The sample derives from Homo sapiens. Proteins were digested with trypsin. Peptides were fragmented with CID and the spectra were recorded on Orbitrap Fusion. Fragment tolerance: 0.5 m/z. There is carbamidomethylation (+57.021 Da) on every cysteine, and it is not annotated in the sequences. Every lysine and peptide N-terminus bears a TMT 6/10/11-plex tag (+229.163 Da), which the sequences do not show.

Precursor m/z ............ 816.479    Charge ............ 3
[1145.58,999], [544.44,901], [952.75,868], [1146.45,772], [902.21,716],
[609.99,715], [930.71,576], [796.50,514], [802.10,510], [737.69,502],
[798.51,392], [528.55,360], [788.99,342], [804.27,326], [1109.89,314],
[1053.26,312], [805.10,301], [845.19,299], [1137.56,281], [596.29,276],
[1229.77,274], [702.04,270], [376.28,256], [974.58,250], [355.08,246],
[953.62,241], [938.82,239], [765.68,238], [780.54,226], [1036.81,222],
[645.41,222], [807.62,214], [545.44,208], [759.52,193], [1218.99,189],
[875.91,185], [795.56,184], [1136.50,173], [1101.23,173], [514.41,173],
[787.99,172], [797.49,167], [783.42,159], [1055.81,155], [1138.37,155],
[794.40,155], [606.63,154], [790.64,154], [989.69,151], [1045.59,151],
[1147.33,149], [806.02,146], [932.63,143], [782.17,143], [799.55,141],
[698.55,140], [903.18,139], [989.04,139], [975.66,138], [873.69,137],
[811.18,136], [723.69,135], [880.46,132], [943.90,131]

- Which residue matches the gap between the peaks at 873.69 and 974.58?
  Gap 100.89: threonine (T), residue mass 101.05.

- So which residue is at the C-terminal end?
  Lysine, written K.

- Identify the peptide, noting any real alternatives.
  LQNIKYPSATNNTPAK
How sure: 99%

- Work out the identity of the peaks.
  376.28 = y1 | 528.55 = b5(2+) | 544.44 = y3 | 545.44 = y3 13C | 609.99 = b6(2+) | 645.41 = y4 | 698.55 = b4 | 702.04 = b8(2+) | 737.69 = b9(2+) | 759.52 = y5 | 787.99 = b10(2+) | 845.19 = b11(2+) | 873.69 = y6 | 875.91 = y12(2+) | 902.21 = b12(2+) | 952.75 = b13(2+) | 974.58 = y7 | 975.66 = y7 13C | 989.04 = y14(2+) | 1036.81 = b15(2+) | 1045.59 = y8 | 1053.26 = y15(2+) | 1055.81 = b5 | 1218.99 = b6 | 1229.77 = y10